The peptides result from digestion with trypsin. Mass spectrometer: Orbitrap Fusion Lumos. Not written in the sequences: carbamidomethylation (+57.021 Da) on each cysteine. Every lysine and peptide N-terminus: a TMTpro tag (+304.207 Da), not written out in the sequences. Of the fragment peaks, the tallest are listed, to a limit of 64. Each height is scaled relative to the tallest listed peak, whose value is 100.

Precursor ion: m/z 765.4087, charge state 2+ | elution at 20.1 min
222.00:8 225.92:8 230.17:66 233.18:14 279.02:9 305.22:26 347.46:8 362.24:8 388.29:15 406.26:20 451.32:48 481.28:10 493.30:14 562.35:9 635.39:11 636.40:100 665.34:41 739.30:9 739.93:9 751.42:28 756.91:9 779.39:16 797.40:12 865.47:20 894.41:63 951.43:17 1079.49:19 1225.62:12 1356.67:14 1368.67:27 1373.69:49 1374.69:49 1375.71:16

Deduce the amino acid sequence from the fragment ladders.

At charge 2+, a precursor m/z of 765.4087 gives a neutral mass of 1528.803 Da.

Take water plus a proton (19.018) as the start and read the y series from the C-terminus:
y1 451.32: +432.30 = K(+304.21)
y3 636.40: +185.08 = a gap that may be A + N, or G + Q (this step gives no order)
y4 751.42: +115.02 = D
y5 865.47: +114.05 = N
The last y ion falls 664.34 short of MH+, which corresponds to a gap of unknown composition

Series: b; read from: N-terminus; start: a proton (1.007):
b1 406.26: +405.25 = T with the terminal +304.21
b2 493.30: +87.04 = S
b4 665.34: +172.04 = a gap that may be D + G (this step gives no order)
b5 779.39: +114.05 = N
b6 894.41: +115.02 = D
b7 951.43: +57.02 = G
b8 1079.49: +128.06 = Q
From: last b ion; to: whole peptide (MH+ - H2O); difference: 432.31 = K(+304.21)

Partial sequence: TS<gap 172.04>NDGQK.

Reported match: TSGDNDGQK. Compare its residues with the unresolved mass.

172.04: GD, 172.048 by calculation
Total: 1528.798 Da calculated, 1528.803 Da from the precursor.

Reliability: 99%
Fragment matches:
cleaved tag: 305.22
b1: 406.26
y1: 451.32
b2: 493.30
y2-NH3: 562.35
y3: 636.40
b4: 665.34
y4: 751.42
b5: 779.39
y5: 865.47
b6: 894.41
b7: 951.43
b8: 1079.49